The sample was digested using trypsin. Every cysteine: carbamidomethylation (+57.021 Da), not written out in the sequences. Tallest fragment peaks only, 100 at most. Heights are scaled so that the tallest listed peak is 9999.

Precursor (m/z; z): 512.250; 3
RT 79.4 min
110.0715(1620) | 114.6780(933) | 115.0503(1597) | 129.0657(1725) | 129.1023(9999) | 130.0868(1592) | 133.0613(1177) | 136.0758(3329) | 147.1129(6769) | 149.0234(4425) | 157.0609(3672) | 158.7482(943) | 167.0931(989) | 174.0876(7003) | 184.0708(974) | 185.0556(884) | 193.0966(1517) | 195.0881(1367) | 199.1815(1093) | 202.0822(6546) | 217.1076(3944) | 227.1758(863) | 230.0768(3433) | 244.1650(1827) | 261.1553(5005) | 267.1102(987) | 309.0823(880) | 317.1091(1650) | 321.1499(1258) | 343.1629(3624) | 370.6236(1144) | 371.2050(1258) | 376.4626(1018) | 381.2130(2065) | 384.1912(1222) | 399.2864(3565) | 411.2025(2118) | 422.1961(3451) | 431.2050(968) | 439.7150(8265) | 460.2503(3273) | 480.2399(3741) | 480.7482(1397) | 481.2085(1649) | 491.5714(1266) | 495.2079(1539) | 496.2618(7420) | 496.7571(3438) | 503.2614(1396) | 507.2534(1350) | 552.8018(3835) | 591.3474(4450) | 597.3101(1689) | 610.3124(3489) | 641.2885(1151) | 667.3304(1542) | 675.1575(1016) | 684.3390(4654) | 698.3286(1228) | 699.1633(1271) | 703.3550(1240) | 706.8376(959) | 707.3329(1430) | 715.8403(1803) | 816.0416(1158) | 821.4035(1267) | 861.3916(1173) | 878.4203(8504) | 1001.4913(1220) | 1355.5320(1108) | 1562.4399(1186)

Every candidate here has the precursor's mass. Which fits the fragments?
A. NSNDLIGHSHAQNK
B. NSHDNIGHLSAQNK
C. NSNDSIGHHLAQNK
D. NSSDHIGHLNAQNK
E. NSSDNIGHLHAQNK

A fits best. The matched b and y ions number 14 for A, 5 for B, 7 for C, 5 for D and 6 for E.

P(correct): 99%
Interpreted peaks: y_1-18 129.1023; y_8 878.4203; y_8^2 439.7150; y_9^2 496.2618; a_2 174.0876; y_1 147.1129; b_2 202.0822; y_2 261.1553; y_6 684.3390; y_10^2 552.8018; int NDL 343.1629; y_11^2 610.3124; int ND 230.0768; y_4 460.2503; y_7^2 411.2025; y_5 597.3101; int SND 317.1091; immonium H 110.0715; y_1-17 130.0868; y_12^2 667.3304; int GH 195.0881; y_7 821.4035; y_3-18 371.2050; y_8-17 861.3916; int LI-28 199.1815; int GH-28 167.0931; b_2-18 184.0708; y_8-17^2 431.2050; b_2-17 185.0556; int LI 227.1758